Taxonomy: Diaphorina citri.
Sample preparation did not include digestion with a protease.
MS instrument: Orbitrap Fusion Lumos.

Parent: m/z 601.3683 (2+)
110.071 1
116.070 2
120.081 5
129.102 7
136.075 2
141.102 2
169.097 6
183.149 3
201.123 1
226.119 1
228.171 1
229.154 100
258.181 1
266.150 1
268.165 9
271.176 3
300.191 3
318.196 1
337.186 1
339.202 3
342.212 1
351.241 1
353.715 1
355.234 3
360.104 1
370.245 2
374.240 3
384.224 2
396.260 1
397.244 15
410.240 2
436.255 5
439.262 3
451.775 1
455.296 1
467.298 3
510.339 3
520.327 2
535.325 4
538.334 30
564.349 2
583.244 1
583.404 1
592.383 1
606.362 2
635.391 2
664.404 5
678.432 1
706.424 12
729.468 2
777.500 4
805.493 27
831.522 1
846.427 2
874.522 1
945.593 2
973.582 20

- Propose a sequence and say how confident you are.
  KAAPAVPAVPAPI (prob. 99%)

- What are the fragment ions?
  int. AP-CO at 141.102; int. AP at 169.097; y2 at 229.154; int. PAP at 266.150; int. PAV at 268.165; b3 at 271.176; y3 at 300.191; b7^2+ at 318.196; int. APAV at 339.202; b8^2+ at 353.715; y4 at 397.244; int. PAVPA at 436.255; b5 at 439.262; b10^2+ at 451.775; a6 at 510.339; b6-H2O at 520.327; int. PAVPAV at 535.325; b6 at 538.334; b7 at 635.391; y7 at 664.404; a8 at 678.432; b8 at 706.424; a9 at 777.500; b9 at 805.493; a11 at 945.593; b11 at 973.582